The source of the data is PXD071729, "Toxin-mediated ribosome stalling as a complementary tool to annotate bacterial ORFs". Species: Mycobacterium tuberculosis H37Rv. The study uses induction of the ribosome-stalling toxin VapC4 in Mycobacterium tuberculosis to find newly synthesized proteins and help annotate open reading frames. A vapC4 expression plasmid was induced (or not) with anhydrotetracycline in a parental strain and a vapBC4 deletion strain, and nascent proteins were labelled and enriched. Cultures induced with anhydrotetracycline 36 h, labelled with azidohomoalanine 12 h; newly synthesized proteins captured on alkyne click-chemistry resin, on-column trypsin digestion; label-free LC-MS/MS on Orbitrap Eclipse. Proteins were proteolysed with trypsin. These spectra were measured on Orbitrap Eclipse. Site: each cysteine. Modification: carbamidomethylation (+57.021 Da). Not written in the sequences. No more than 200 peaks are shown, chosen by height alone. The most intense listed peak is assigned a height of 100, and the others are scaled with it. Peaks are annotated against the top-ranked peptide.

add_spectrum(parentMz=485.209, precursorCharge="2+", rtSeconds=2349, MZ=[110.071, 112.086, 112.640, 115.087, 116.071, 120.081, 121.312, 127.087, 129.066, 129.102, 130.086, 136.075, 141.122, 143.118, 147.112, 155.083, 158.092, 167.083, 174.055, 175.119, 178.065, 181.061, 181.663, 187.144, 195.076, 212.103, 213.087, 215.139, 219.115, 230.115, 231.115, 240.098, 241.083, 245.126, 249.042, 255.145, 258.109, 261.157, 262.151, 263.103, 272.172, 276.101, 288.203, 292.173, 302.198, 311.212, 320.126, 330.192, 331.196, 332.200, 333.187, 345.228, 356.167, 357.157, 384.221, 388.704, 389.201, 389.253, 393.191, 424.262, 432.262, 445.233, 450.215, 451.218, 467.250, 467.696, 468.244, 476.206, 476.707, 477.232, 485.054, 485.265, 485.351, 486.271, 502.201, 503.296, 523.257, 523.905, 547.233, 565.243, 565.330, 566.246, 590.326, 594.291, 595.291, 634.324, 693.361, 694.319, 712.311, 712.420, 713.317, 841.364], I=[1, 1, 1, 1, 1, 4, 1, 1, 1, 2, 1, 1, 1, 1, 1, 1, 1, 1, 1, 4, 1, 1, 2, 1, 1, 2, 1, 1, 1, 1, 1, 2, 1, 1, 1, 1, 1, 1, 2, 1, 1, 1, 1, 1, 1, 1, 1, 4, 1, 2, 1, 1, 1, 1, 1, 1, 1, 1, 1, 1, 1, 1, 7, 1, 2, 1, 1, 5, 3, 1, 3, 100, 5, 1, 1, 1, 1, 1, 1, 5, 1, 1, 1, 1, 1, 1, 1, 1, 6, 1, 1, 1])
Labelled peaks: 175.12 -> y1, 262.15 -> y2, 393.19 -> y3, 450.22 -> y4, 565.24 -> y5, 712.31 -> y6, 841.36 -> y7, 258.11 -> b2, 158.09 -> y1-17, 245.13 -> y2-17, 547.23 -> y5-18, 240.10 -> b2-18, 241.08 -> b2-17, 502.20 -> b4-18, 230.12 -> a2, 476.21 -> precursor-18^2, 263.10 -> int(FD), 276.10 -> int(GMS), 320.13 -> int(FDG), 112.09 -> Imm-R-17, 120.08 -> Imm-F, 451.22 -> y4 isotope, 476.71 -> precursor-18^2 isotope, 566.25 -> y5 isotope, 713.32 -> y6 isotope
Leading candidate: QEFDGMSR (secure, 99%)
Formula: C39H60N12O15S; Theoretical neutral mass: 968.4022 Da; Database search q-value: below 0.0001; Precursor neutral mass: 968.403 Da